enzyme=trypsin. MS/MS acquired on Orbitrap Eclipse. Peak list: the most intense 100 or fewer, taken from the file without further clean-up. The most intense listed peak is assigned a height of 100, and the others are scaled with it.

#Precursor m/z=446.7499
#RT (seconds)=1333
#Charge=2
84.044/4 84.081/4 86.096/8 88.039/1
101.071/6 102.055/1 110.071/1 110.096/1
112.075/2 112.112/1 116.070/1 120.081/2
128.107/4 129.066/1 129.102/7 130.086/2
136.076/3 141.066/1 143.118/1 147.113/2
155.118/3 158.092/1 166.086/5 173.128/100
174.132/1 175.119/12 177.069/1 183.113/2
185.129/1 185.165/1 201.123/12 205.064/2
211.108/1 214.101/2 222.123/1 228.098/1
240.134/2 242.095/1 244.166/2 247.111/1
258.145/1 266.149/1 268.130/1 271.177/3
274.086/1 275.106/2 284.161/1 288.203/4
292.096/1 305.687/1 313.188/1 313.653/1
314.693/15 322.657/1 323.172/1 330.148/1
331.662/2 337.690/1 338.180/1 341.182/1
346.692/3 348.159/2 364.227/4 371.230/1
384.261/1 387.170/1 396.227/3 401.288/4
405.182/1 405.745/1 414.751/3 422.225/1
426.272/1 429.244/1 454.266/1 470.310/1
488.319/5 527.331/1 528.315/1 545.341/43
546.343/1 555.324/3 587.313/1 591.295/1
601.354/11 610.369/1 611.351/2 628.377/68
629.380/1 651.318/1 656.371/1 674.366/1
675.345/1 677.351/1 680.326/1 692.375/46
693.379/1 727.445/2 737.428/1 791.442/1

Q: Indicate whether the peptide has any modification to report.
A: Affirmative: oxidation on M3.

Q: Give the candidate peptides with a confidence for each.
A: TVM(ox)GSIIR, probability 99%

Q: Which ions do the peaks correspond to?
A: a2 (173.13); y6-CH4SO (628.38); y6 (692.38); y5 (545.34); y6-CH4SO 2+ (314.69); b2 (201.12); y1 (175.12); imm(L/I) (86.10); y4 (488.32); y2 (288.20); y7-CH4SO 2+ (364.23); y3 (401.29); y2-NH3 (271.18); p-CH4SO 2+ (414.75); y6 2+ (346.69); y7 2+ (396.23); int M(ox)G (205.06); int GSI-H2O (240.13); y7-CH4SO (727.45); b2-H2O (183.11); b3 (348.16); y5-H2O (527.33); y6-H2O (674.37); b3-CH4SO (284.16); y1-NH3 (158.09); y6-CH4SO isotope (629.38); y6-NH3 2+ (338.18); y7 (791.44); b4-CH4SO (341.18); y6 isotope (693.38); int VM(ox) (247.11); b4-H2O (387.17); y4-H2O (470.31); y5-NH3 (528.32); int M(ox)GS (292.10); int M(ox)GS-H2O (274.09); y6-H2O 2+ (337.69); int GSI (258.15); int M(ox)G-CO (177.07); b4 (405.18); y5 isotope (546.34); b3-H2O (330.15); a2 isotope (174.13); y6-NH3 (675.35); y3-NH3 (384.26); int GSII (371.23)

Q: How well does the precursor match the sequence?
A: Calculated m/z 446.7497 implies an error of +0.5 ppm.

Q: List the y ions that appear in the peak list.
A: y1, y2, y3, y4, y5, y6 and y7.